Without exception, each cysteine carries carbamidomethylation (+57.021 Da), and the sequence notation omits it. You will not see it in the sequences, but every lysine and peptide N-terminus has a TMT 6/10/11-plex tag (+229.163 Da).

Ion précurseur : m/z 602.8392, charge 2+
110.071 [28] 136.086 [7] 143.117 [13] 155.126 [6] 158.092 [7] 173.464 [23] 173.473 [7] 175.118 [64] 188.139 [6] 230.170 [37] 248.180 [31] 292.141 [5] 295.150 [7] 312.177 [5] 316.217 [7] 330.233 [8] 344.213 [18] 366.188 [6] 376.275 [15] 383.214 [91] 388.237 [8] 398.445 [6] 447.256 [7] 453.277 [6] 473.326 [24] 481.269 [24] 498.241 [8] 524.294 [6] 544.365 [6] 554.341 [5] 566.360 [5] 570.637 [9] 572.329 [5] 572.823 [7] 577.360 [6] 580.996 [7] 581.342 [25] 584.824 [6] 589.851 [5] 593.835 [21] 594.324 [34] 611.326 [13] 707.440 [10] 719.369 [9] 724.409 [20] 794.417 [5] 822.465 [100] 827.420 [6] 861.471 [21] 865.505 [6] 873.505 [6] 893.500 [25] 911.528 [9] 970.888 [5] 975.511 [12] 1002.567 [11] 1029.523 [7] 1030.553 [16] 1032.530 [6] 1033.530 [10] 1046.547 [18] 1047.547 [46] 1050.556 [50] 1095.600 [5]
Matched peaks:
y1 +R: 175.118
y2 +H: 312.177
y3 +A: 383.214
y4 +D: 498.241
y5 +L: 611.326
y6 +L: 724.409
y7 +H: 861.471
b1 +N: 344.213
b2 +H: 481.269
b4 +LL: 707.440
b5 +D: 822.465
b6 +A: 893.500
b6²⁺: 447.256
b7 +H: 1030.553
y1-NH3: 158.092
y2-NH3: 295.150
y3-NH3: 366.188
a1: 316.217
a2: 453.277
a3: 566.360
a6: 865.505
a7: 1002.567
p-H2O²⁺: 593.835
p-NH3²⁺: 594.324
immonium H: 110.071
cleaved tag: 230.170
Peptide: NHLLDAHR
Confidence in the match: firm, 99%
Mods: only the fixed ones
Elemental formula: C49[13C]4H86N17[15N]O14
Precursor mass error: -3.1 ppm
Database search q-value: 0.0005
Protein's organism: Chaetomium thermophilum
Measured neutral mass: 1203.664 Da
Residues the ladder does not order: none

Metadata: Taxon: Thermochaetoides thermophila. Experimental condition: strain: CGMCC 3.17990; material: mycelium; medium: CCM medium; time: 3 days growth; temperature: 30, 50 and 55 °C mixed in one TMT set; fraction: 5. Digestion: trypsin. Instrument = Q Exactive Plus; fragmentation = HCD.